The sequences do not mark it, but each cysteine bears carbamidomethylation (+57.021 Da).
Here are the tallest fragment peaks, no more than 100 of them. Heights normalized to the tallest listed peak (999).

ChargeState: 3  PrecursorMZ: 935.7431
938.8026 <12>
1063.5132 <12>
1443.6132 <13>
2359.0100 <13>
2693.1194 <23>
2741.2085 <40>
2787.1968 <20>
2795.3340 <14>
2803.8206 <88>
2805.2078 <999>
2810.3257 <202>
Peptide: LWM(ox)TSGHWQHYSENM(ox)FSFEVEK (about even)
Peak identities: b(11) at 1443.61 | y(19) at 2359.01 | precursor at 2805.21

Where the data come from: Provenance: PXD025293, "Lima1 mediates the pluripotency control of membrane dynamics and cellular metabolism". Origin (species): Mus musculus. Conditions of this sample: treatment: proximity-dependent biotinylation of Lima1 interactors; extract: anti-biotin antibody enrichment of biotinylated peptides. Protease for the digest: trypsin. The spectra were recorded on timsTOF Pro. Fragment m/z values are singly charged equivalents where a charge could be assigned, and as recorded otherwise.